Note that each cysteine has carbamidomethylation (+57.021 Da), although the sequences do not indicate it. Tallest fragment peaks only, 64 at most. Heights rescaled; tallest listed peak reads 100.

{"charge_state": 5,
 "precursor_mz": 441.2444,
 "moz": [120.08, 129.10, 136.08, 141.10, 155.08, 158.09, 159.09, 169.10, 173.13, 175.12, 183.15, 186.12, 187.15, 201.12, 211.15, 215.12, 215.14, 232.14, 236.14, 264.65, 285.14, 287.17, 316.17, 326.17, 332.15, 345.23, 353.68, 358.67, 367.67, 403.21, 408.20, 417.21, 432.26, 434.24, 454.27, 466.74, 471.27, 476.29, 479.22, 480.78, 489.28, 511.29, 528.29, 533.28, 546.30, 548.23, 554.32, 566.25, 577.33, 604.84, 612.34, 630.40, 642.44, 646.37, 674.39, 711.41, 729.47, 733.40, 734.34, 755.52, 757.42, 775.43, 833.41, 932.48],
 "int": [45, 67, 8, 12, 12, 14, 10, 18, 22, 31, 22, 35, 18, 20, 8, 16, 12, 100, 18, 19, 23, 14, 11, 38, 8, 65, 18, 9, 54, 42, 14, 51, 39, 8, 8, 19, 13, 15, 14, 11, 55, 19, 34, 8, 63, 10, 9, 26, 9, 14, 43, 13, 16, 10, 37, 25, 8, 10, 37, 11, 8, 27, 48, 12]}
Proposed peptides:
- FHGHSPAVVTGKPIDLGGSLGR (confidence 99%)
Chemical formula: C98H156N30O28
Calculated monoisotopic mass: 2201.1705 Da
Intensity explained: 67%
Cleavages seen: 13 of 21
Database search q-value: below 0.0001
Precursor neutral mass: 2201.186 Da
Order taken from the database: F1-H2, G3-H4, T10-L16
Peak identities:
- F immonium, 120.08
- int PA-CO, 141.10
- y1-NH3, 158.09
- int PA, 169.10
- int VT-CO, 173.13
- y1, 175.12
- int PI-CO, 183.15
- int GK, 186.12
- int VT, 201.12
- int PI, 211.15
- y2-NH3, 215.12
- y2, 232.14
- y5-H2O^2, 236.14
- y6-H2O^2, 264.65
- b2, 285.14
- int TGK, 287.17
- int PID, 326.17
- b6^2, 332.15
- y3, 345.23
- b7-H2O^2, 358.67
- b7^2, 367.67
- b8-H2O^2, 408.20
- b8^2, 417.21
- y4, 432.26
- int KPID, 454.27
- b9^2, 466.74
- y5-H2O, 471.27
- b4, 479.22
- y5, 489.28
- y6-H2O, 528.29
- y6, 546.30
- b5, 566.25
- b7, 734.34
- b8, 833.41
- b9, 932.48

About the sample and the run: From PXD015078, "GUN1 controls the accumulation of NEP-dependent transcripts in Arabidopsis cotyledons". Source species: Arabidopsis thaliana. Sample details: strain: Col-0; genotype: wild type; material: seedlings (cotyledons); treatment: lincomycin; time: 6 days after sowing; extract: soluble protein fraction. The proteins had been digested by trypsin. For these measurements the instrument was Q Exactive.